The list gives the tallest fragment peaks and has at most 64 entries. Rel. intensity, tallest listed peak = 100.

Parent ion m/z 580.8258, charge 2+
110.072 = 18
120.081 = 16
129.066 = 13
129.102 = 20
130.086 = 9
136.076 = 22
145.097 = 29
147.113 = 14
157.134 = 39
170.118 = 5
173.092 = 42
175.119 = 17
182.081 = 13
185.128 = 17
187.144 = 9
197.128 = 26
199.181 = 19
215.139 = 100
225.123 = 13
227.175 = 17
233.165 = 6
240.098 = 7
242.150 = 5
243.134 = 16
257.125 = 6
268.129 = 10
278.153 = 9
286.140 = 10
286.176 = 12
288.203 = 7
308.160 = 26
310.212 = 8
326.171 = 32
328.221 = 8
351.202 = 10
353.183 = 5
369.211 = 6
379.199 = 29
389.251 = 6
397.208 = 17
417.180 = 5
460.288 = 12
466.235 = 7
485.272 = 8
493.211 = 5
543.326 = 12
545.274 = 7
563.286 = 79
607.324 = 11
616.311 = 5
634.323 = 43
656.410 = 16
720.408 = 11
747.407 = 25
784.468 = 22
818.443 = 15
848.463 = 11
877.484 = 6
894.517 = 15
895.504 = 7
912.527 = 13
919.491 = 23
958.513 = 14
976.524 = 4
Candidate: ALQQLM[Oxidation]ATLR
Confidence in the match: 90%
Not ruled out: none
Mods: oxidation on M6
Mass error: -1.1 ppm
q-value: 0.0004
Measured neutral mass: 1159.637 Da
Order taken from the database: A1-L2
Peaks accounted for:
157.134: a2
175.119: y1
185.128: b2
288.203: y2
389.251: y3
460.288: y4
543.326: y5-CH4SO
607.324: y5
656.410: y6-CH4SO
720.408: y6
784.468: y7-CH4SO
848.463: y7
912.527: y8-CH4SO
958.513: y8-H2O
976.524: y8

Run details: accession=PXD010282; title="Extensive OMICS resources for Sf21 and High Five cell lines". The study covers Spodoptera frugiperda and Trichoplusia ni. Sample conditions: strain: Sf21; material: cells; extract: tryptic peptides, high pH reversed-phase prefractionated; method: MaxQuant Andromeda peak list, HCD FTMS. Cleavage enzyme: trypsin. The peak lists were processed by MaxQuant, which moves fragments of known charge to their 1+ m/z.